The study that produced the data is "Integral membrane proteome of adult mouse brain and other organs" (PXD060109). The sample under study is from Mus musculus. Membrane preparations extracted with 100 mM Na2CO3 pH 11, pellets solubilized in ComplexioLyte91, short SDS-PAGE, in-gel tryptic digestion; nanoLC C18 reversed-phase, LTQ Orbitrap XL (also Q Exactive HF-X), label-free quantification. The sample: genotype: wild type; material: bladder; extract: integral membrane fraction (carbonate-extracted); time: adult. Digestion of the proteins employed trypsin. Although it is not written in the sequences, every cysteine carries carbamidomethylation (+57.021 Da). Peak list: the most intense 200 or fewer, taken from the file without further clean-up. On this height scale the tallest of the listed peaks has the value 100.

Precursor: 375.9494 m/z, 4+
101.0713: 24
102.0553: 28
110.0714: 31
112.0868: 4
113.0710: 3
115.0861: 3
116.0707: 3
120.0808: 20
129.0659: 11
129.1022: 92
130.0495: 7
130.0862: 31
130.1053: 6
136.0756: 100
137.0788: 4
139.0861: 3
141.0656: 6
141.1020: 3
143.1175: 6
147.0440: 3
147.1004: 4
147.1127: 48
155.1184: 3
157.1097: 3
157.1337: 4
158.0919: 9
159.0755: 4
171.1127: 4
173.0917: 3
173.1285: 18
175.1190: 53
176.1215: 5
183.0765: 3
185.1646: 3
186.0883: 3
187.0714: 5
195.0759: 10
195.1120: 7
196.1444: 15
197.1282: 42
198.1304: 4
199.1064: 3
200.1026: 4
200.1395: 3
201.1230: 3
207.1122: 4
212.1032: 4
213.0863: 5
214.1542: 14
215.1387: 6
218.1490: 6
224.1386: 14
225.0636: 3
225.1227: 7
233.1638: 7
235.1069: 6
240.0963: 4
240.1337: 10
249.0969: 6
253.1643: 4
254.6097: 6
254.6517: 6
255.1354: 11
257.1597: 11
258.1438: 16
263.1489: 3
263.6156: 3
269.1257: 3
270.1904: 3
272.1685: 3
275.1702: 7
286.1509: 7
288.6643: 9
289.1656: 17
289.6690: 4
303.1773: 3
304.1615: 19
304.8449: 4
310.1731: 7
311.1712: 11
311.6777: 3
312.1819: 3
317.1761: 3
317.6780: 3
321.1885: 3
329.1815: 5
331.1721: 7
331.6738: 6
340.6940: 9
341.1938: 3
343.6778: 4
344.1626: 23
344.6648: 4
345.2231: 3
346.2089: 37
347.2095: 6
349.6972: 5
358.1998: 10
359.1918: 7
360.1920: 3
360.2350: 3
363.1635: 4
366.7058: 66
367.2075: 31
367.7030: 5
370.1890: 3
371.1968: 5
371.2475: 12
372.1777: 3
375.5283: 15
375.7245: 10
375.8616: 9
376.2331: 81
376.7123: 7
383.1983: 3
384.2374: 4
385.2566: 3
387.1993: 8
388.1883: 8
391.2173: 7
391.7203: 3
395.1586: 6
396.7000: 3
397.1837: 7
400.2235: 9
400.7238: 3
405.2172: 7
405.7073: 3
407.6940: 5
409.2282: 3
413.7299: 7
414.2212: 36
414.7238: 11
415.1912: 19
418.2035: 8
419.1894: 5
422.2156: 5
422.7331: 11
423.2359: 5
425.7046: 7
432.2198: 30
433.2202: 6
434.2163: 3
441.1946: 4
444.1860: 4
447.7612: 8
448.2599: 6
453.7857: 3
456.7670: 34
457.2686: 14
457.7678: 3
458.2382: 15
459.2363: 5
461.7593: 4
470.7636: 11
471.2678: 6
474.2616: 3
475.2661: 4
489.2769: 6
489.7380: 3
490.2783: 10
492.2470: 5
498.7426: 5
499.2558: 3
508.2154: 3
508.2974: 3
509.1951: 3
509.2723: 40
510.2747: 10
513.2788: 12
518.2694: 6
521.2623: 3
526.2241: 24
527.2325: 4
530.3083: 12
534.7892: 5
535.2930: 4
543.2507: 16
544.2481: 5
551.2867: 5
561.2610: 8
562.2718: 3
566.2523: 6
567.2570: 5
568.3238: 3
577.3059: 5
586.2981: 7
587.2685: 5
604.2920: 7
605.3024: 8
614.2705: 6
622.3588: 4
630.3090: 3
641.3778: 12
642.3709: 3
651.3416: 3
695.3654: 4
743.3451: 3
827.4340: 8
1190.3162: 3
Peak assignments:
175.1190,y(1) +R
304.1615,y(2) +E
432.2198,y(3) +Q
561.2610,y(4) +E
270.1904,b(2) +IR
384.2374,b(3) +N
513.2788,b(4) +E
641.3778,b(5) +K
321.1885,b(5)++
349.6972,b(6)++ +G
827.4340,b(7) +E
414.2212,b(7)++
470.7636,b(8)++ +I
157.1097,y(1)-H2O
158.0919,y(1)-NH3
286.1509,y(2)-H2O
415.1912,y(3)-NH3
543.2507,y(4)-H2O
253.1643,b(2)-NH3
312.1819,b(5)-H2O++
340.6940,b(6)-H2O++
405.2172,b(7)-H2O++
405.7073,b(7)-NH3++
461.7593,b(8)-H2O++
101.0713,immonium Q
102.0553,immonium E
112.0868,immonium R-NH3
176.1215,y(1) isotope
341.1938,b(6)-H2O++ isotope
414.7238,b(7)++ isotope
433.2202,y(3) isotope
471.2678,b(8)++ isotope
Best candidate: IRNEKGEIEQER (secure)
Elemental formula: C61H105N21O23
Theoretical neutral mass: 1499.7692 Da
Explained intensity: 19%
Backbone bonds with an ion: 10 of 11
Precursor neutral mass: 1499.768 Da
Order not shown by the fragments: I1-R2